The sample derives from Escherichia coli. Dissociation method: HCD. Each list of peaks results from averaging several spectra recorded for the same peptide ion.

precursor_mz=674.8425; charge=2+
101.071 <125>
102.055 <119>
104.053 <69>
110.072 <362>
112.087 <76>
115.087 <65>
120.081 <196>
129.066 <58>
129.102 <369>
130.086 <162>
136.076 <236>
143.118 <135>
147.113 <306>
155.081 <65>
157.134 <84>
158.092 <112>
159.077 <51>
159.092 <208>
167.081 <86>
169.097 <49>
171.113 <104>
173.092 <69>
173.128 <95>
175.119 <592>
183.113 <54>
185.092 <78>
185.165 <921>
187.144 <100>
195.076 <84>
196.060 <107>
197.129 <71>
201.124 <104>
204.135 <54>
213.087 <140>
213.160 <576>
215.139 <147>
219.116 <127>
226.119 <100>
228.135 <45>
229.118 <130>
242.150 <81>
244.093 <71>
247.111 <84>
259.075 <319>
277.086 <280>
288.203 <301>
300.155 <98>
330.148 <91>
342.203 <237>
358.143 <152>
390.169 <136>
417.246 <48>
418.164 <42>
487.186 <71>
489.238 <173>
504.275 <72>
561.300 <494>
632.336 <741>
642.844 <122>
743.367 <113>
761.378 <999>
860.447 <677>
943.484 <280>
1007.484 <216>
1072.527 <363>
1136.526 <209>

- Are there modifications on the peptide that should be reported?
  Yes, modified as follows: oxidation on M4.

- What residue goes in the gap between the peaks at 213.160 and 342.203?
  Gap: 129.043 | Match: glutamate (E) | Residue mass: 129.043

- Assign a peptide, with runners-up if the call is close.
  VLEM[Oxidation]VEAGSELR, 99%

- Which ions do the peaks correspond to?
  761.378,y7
185.165,a2
632.336,y6
860.447,y8
175.119,y1
213.160,b2
561.300,y5
1072.527,y10-CH4SO
259.075,EM[Oxidation]-H2O internal
288.203,y2
943.484,y9-CH4SO
277.086,EM[Oxidation] internal
342.203,b3
1007.484,y9
1136.526,y10
489.238,b4
390.169,LEM[Oxidation] internal
229.118,VE internal
219.116,M[Oxidation]V-CO internal
101.071,AG-CO internal
642.844,precursor-CH4SO++
102.055,imm E
743.367,y7-H2O
158.092,y1-NH3
201.124,VE-CO internal
300.155,VEA internal
247.111,M[Oxidation]V internal
112.087,imm R-NH3
504.275,y4
104.053,imm M
129.066,AG internal
417.246,y3